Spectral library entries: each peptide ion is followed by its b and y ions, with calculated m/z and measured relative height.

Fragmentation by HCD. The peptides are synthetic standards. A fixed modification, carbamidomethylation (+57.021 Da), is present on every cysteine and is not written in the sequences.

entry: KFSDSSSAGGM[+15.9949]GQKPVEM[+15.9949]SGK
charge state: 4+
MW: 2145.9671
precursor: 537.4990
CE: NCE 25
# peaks
147.113 7 y1; 326.650 10 b6²⁺; 370.167 13 b7²⁺;
382.186 27 y7²⁺; 405.685 13 b8²⁺; 408.530 26 y11³⁺;
427.537 40 y12³⁺; 434.196 18 b9²⁺; 438.202 16 y4;
446.234 22 y8²⁺; 446.544 120 y13³⁺; 470.223 141 y14³⁺;
478.230 49 b4; 499.234 77 y15³⁺; 528.245 28 y16³⁺;
538.774 144 y10²⁺; 565.262 76 b5; 567.244 22 y5;
612.292 59 y11²⁺; 640.802 173 y12²⁺; 652.294 115 b6;
669.313 1000 y13²⁺; 704.832 322 y14²⁺; 739.326 186 b7;
741.338 18 b15²⁺; 748.348 185 y15²⁺; 763.365 58 y7;
791.864 17 y16²⁺; 810.363 41 b8; 924.406 11 b10

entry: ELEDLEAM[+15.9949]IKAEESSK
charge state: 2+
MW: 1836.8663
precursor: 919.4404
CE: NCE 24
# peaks
147.113 91 y1; 234.145 294 y2; 243.134 113 b2;
321.177 536 y3; 372.177 79 b3; 450.219 343 y4;
487.203 395 b4; 555.279 101 y10²⁺; 579.262 267 y5;
600.288 307 b5; 619.800 82 y11²⁺; 650.299 630 y6;
676.342 808 y12²⁺; 729.330 278 b6; 733.856 524 y13²⁺;
778.394 595 y7; 798.377 813 y14²⁺; 800.367 186 b7;
854.919 241 y15²⁺; 891.478 512 y8; 947.403 249 b8;
1038.514 331 y9; 1060.487 295 b9; 1109.551 1000 y10;
1188.582 84 b10; 1238.593 786 y11; 1259.619 68 b11;
1351.677 186 y12; 1388.661 96 b12; 1517.704 73 b13

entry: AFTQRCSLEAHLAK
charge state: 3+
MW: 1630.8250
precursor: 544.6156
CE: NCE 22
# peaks
147.113 41 y1; 218.150 29 y2; 219.113 150 b2;
270.169 12 y5²⁺; 320.160 21 b3; 331.234 20 y3;
334.690 17 y6²⁺; 382.679 11 b6²⁺; 391.232 26 y7²⁺;
426.195 27 b7²⁺; 434.748 6 y8²⁺; 468.293 26 y4;
482.737 37 b8²⁺; 514.763 4 y9²⁺; 547.258 32 b9²⁺;
582.777 9 b10²⁺; 592.814 34 y10²⁺; 604.320 6 b5;
651.306 40 b11²⁺; 656.843 133 y11²⁺; 668.373 146 y6;
707.367 1000 y12²⁺; 743.367 58 b13²⁺; 764.351 7 b6;
780.901 48 y13²⁺; 851.383 27 b7; 868.489 10 y8;
964.467 11 b8

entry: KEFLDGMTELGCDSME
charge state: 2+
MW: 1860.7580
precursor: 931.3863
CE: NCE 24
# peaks
148.060 430 y1; 279.101 547 y2; 366.133 164 y3;
405.213 171 b3; 481.160 163 y4; 518.297 284 b4;
633.324 445 b5; 641.191 233 y5; 698.212 639 y6;
792.339 830 b14²⁺; 811.296 413 y7; 821.386 616 b7;
940.339 259 y8; 1041.386 194 y9; 1051.476 529 b9;
1164.561 1000 b10; 1381.613 158 b12

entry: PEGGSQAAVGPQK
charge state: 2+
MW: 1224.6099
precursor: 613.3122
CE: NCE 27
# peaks
147.113 91 y1; 227.103 656 b2; 284.124 140 b3;
341.146 86 b4; 372.224 175 y3; 428.178 63 b5;
429.246 607 y4; 528.314 222 y5; 556.236 67 b6;
564.786 56 y12²⁺; 599.351 168 y6; 627.273 90 b7;
670.388 225 y7; 698.310 159 b8; 797.379 269 b9;
798.447 115 y8; 854.400 64 b10; 885.479 118 y9;
942.500 75 y10; 999.522 1000 y11; 1079.512 88 b12;
1128.564 283 y12

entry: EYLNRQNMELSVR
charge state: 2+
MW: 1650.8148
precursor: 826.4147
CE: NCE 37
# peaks
175.119 1000 y1; 293.113 396 b2; 361.219 100 y3;
474.303 539 y4; 603.346 81 y5; 734.387 101 y6;
761.893 420 y12²⁺; 848.429 276 y7; 918.443 121 b7;
976.488 507 y8; 1178.526 565 b9

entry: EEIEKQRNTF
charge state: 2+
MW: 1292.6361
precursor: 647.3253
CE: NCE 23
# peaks
166.086 31 y1; 259.092 425 b2; 267.134 54 y2;
372.177 170 b3; 381.177 34 y3; 397.219 78 y6²⁺;
461.741 158 y7²⁺; 501.219 211 b4; 514.262 248 b8²⁺;
518.283 1000 y8²⁺; 537.278 229 y4; 564.786 800 b9²⁺;
582.804 391 y9²⁺; 629.314 339 b5; 665.337 590 y5;
793.432 510 y6; 913.474 67 b7; 922.474 416 y7;
1027.517 44 b8; 1035.558 153 y8

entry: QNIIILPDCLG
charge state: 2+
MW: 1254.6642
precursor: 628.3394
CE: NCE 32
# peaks
189.123 589 y2; 243.109 331 b2; 349.154 232 y3;
356.193 845 b3; 469.277 1000 b4; 561.234 695 y5;
582.361 840 b5; 674.318 542 y6; 695.445 708 b6

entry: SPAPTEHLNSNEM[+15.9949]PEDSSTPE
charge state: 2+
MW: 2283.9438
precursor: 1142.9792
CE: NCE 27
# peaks
148.060 6 y1; 185.092 28 b2; 245.113 1000 y2;
256.129 38 b3; 346.161 150 y3; 433.193 10 y4;
520.225 20 y5; 583.272 17 b6; 635.252 15 y6;
639.291 11 b12²⁺; 712.809 62 b13²⁺; 720.331 30 b7;
761.336 11 b14²⁺; 764.294 19 y7; 825.857 53 b15²⁺;
833.415 63 b8; 851.847 8 y15²⁺; 861.347 298 y8;
883.370 137 b16²⁺; 926.886 153 b17²⁺; 947.458 80 b9;
970.402 44 b18²⁺; 1008.383 27 y9; 1015.418 53 y18²⁺;
1020.926 223 b19²⁺; 1034.490 34 b10; 1050.937 10 y19²⁺;
1069.453 7 b20²⁺; 1137.425 7 y10; 1148.533 44 b11;
1251.468 6 y11; 1277.576 104 b12; 1338.500 7 y12;
1424.611 332 b13; 1650.706 36 b15; 1765.733 30 b16;
1852.765 14 b17; 1939.797 14 b18

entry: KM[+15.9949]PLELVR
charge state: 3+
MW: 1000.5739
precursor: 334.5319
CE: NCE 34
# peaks
138.572 7 b2²⁺; 175.119 1000 y1; 274.187 716 y2;
276.138 335 b2; 373.190 194 b3; 387.271 901 y3;
437.247 6 y7²⁺; 486.274 126 b4; 516.314 323 y4;
615.317 13 b5; 629.398 11 y5

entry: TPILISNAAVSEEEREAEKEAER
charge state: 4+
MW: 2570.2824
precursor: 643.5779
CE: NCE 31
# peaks
175.119 76 y1; 199.108 138 b2; 312.192 173 b3;
316.672 41 y5²⁺; 375.199 28 y3; 416.712 20 y7²⁺;
425.276 146 b4; 459.220 28 y11³⁺; 504.241 45 y4;
531.245 90 y13³⁺; 538.360 52 b5; 559.283 249 y9²⁺;
564.267 131 y14³⁺; 587.947 60 y15³⁺; 623.805 63 y10²⁺;
632.336 63 y5; 649.640 65 y17³⁺; 678.651 219 y18³⁺;
688.326 108 y11²⁺; 716.345 249 y19³⁺; 739.435 80 b7;
752.847 140 y12²⁺; 754.040 137 y20³⁺; 761.379 40 y6;
791.735 42 y21³⁺; 796.363 1000 y13²⁺; 810.472 156 b8;
832.416 25 y7; 845.898 557 y14²⁺; 881.416 329 y15²⁺;
916.935 136 y16²⁺; 973.956 90 y17²⁺; 1017.472 302 y18²⁺;
1074.014 61 y19²⁺